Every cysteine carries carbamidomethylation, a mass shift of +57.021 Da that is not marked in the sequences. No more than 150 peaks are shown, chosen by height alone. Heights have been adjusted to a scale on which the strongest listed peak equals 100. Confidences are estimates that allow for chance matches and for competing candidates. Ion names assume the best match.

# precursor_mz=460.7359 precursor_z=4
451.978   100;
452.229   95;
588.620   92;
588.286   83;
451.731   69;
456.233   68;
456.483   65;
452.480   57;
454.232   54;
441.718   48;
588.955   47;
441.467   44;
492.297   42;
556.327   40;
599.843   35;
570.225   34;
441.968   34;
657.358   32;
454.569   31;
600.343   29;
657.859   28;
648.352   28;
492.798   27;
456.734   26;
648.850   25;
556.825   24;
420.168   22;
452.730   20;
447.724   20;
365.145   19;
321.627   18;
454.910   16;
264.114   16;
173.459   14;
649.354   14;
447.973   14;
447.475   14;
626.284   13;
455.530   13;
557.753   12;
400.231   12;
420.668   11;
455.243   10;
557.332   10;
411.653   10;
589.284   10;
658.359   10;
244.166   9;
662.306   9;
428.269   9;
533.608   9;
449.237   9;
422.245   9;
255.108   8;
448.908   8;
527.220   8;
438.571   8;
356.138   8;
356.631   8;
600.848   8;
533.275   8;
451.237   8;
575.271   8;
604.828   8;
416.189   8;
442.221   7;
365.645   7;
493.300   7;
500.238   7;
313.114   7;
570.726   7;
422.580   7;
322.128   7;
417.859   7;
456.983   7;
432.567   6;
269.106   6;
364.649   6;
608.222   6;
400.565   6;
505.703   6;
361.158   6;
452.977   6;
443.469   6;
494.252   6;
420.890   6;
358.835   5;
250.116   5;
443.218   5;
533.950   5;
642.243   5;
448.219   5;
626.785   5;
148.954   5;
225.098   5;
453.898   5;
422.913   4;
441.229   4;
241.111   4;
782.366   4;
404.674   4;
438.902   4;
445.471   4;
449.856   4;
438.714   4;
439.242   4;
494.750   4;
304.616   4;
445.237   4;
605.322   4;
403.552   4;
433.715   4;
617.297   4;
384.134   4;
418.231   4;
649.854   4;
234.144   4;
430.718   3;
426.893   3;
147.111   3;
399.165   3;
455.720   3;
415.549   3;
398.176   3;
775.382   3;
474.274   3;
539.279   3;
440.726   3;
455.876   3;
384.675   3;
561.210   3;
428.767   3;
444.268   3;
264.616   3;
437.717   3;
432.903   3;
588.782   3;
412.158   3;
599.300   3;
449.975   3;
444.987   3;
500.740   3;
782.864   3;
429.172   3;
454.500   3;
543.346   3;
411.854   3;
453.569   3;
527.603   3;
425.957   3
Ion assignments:
147.111,y1
543.346,y5
428.269,y8²⁺
492.297,y9²⁺
556.327,y10²⁺
599.843,y11²⁺
400.231,y11³⁺
657.358,y12²⁺
438.571,y12³⁺
539.279,y15³⁺
225.098,b2
399.165,b4
527.220,b5
264.114,b5²⁺
642.243,b6
321.627,b6²⁺
365.145,b7²⁺
429.172,b8²⁺
648.352,y12-H2O²⁺
255.108,b5-H2O²⁺
313.114,b6-NH3²⁺
356.138,b7-H2O²⁺
356.631,b7-NH3²⁺
420.168,b8-H2O²⁺
456.233,prec-H2O⁴⁺
456.483,prec-NH3⁴⁺
264.616,b5²⁺ 13C
322.128,b6²⁺ 13C
365.645,b7²⁺ 13C
400.565,y11³⁺ 13C
420.668,b8-H2O²⁺ 13C
428.767,y8²⁺ 13C
438.902,y12³⁺ 13C
456.734,prec-NH3⁴⁺ 13C
456.983,prec-NH3⁴⁺ 13C2
492.798,y9²⁺ 13C
493.300,y9²⁺ 13C2
556.825,y10²⁺ 13C
557.332,y10²⁺ 13C2
600.343,y11²⁺ 13C
600.848,y11²⁺ 13C2
648.850,y12-H2O²⁺ 13C
649.354,y12-H2O²⁺ 13C2
649.854,y12-H2O²⁺ 13C3
657.859,y12²⁺ 13C
658.359,y12²⁺ 13C2
Rank 1: SHSSQN(+0.98)SQQSPKPSVIK - 90%
Formula: C76H126N24O29 | Calculated monoisotopic mass: 1838.9123 Da | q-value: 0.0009 | Observed mass: 1838.914 Da | Order not shown by the fragments: S1-H2, S10-K12, P13-I16

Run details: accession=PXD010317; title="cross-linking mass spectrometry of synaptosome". Organism: Mus musculus. Sample conditions: run type: fraction series; strain: C57BL/6; material: hippocampus; extract: synaptosome fraction; treatment: DSSO cross-linking; fraction: SCX fraction 19. The protein sample was treated with trypsin for digestion. Mass spectrometer LTQ Orbitrap Elite, fragmentation CID.